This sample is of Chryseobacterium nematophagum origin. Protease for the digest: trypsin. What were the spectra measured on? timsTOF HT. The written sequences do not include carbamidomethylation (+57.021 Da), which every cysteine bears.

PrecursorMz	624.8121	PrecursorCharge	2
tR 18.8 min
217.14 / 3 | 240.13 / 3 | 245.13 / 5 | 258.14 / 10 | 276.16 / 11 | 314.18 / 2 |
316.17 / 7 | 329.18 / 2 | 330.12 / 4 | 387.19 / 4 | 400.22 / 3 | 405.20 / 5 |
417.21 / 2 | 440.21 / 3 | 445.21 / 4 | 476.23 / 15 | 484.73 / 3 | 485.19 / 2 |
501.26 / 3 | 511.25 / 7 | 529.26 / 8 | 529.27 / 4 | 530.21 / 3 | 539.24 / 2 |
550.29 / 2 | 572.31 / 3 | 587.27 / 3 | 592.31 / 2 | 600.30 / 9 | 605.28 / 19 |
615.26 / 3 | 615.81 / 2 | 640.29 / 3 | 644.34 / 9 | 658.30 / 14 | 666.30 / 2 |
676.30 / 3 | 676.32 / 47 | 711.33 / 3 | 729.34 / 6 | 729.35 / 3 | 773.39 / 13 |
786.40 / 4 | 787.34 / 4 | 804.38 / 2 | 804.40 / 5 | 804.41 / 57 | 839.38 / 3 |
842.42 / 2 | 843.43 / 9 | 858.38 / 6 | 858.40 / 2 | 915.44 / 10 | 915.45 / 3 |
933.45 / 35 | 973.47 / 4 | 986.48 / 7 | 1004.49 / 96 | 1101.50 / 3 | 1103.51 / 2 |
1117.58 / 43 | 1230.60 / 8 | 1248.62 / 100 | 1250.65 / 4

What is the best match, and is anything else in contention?
1. MLAEKAEAEQ(+0.98)K, 99%

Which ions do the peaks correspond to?
217.14 a(2) | 245.13 b(2) | 276.16 y(2) | 316.17 b(3) | 329.18 internal-AEK | 387.19 y(3)-H2O | 405.20 y(3) | 417.21 a(4) | 445.21 b(4) | 476.23 y(4) | 550.29 y(10)-H2O++ | 587.27 y(5)-H2O | 605.28 y(5) | 644.34 b(6) | 658.30 y(6)-H2O | 676.32 y(6) | 773.39 b(7) | 786.40 y(7)-H2O | 804.41 y(7) | 915.44 y(8)-H2O | 933.45 y(8) | 973.47 b(9) | 986.48 y(9)-H2O | 1004.49 y(9) | 1117.58 y(10) | 1248.62 precursor